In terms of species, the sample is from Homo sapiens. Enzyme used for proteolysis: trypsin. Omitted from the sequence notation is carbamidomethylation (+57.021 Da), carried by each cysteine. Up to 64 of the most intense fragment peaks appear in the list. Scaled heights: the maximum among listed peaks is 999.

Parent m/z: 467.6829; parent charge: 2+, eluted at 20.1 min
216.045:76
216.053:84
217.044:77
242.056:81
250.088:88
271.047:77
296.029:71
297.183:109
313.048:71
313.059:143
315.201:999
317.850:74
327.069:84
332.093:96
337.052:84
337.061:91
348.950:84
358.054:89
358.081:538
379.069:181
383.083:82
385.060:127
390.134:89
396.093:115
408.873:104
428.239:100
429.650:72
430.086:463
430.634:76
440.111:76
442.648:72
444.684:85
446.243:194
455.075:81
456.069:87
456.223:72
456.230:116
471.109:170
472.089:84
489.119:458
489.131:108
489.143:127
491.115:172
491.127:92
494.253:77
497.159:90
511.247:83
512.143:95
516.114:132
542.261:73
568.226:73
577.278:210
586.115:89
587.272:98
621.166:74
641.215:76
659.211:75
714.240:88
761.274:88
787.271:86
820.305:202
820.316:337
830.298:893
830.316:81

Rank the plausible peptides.
NY[+79.9663]MMPAK
Assignment confidence: 99%
Lower-ranked matches: none close

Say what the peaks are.
| m/z | ion |
|---|---|
| 315.20 | y3 |
| 358.08 | b2 |
| 489.12 | b3 |
| 820.32 | y6 |
| 577.28 | y5 |
| 446.24 | y4 |
| 471.11 | b3-H2O |
| 472.09 | b3-NH3 |